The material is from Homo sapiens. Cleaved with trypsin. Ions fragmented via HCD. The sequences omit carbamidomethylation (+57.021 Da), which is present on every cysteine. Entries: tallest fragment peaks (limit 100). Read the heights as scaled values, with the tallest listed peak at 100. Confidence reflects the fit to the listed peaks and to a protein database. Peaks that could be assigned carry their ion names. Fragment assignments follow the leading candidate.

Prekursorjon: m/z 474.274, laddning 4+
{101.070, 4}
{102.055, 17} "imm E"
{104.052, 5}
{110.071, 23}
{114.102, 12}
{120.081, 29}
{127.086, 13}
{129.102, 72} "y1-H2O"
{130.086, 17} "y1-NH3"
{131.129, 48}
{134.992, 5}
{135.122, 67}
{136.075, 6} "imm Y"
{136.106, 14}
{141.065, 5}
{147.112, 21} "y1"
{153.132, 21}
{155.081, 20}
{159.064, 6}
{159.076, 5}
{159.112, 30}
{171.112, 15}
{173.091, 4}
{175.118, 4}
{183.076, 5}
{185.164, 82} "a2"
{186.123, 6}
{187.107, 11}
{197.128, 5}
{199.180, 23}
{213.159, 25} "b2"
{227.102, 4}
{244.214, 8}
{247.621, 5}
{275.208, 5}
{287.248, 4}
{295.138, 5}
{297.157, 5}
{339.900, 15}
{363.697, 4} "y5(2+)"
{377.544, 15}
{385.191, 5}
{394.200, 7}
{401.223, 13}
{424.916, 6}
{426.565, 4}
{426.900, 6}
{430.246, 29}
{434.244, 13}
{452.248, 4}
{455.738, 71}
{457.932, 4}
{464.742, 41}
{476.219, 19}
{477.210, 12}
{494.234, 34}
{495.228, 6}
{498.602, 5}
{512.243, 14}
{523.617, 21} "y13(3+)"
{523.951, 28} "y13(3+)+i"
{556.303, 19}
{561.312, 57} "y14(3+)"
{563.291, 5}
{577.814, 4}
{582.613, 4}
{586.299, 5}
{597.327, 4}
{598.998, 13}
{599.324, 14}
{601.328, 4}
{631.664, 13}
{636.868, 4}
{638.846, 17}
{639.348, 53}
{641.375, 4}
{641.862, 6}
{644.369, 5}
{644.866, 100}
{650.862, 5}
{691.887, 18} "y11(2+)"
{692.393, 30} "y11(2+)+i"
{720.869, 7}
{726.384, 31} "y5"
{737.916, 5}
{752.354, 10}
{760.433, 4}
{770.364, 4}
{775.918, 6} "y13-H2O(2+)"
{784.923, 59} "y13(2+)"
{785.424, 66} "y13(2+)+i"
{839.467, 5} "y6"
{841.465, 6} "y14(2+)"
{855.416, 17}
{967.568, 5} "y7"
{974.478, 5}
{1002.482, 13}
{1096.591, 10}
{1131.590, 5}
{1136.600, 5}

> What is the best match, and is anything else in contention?
VLLGETGKEKLPRYYK 99%

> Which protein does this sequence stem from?
Small ribosomal subunit protein uS17 (RPS11, P62280), residues 23 to 38.

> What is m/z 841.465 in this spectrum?
m/z 841.465: y14(2+), the last 14 residues (LGETGKEKLPRYYK), charge 2+.

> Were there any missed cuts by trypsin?
3 missed, following K8, K10 and R13.

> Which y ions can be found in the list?
y1, y5, y6, y7, y11, y13 and y14.